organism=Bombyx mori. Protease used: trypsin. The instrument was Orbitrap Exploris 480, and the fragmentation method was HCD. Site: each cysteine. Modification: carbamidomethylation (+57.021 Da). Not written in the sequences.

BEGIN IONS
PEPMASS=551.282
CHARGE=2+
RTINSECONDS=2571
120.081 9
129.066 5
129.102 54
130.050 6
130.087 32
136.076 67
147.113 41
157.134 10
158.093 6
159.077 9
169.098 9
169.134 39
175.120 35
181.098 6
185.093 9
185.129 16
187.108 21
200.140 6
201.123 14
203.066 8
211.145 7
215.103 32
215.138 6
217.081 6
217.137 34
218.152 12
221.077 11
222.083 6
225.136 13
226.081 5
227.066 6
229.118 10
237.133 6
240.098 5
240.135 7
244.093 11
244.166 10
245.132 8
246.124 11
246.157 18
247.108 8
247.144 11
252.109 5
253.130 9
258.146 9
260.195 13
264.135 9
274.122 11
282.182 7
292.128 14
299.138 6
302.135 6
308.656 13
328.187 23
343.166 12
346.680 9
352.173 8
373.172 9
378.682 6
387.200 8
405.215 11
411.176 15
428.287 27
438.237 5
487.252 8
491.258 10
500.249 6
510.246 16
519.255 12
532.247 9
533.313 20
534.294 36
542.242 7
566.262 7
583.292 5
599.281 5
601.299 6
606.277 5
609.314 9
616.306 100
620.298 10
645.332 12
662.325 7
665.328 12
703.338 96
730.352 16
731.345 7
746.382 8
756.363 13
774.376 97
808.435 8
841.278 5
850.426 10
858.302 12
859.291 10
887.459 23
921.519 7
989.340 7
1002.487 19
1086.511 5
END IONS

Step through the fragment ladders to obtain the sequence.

The 2+ precursor at m/z 551.282 corresponds to a neutral mass of 1100.549 Da.

Take water plus a proton (19.018) as the start and read the y series from the C-terminus:
y1 175.120: +156.102 = R
y2 246.157: +71.037 = A
y(n) 519.255: +273.098 = a gap consistent with C(+57.02) + L/I, or S + W
y(n) 616.306: +97.051 = P
y(n) 703.338: +87.032 = S
y(n) 774.376: +71.038 = A
y(n) 887.459: +113.083 = L/I
y(n) 1002.487: +115.028 = D
Difference between MH+ and the last y ion: 99.07 = V

Take a proton (1.007) as the start and read the b series from the N-terminus:
b2 215.103: +214.096 = a gap consistent with D + V
b3 328.187: +113.084 = L/I

Putting the steps together: VDLASP<gap 273.098>AR. This is not a full sequence. Leu and Ile weigh the same, so both are written L.

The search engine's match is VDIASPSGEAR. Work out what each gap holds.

273.098 Da is SGE, whose residues add up to 273.096.
Total: 1100.546 Da calculated, 1100.549 Da from the precursor.

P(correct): 99%
Peak assignments: 616.306: y6, 774.376: y8, 703.338: y7, 175.120: y1, 215.103: b2, 328.187: b3, 887.459: y9, 187.108: a2, 1002.487: y10, 246.157: y2, 308.656: y6 2+, 756.363: y8-H2O, 343.166: y7-H2O 2+, 519.255: y5, 352.173: y7 2+, 158.093: y1-NH3, 378.682: y8-H2O 2+, 599.281: y6-NH3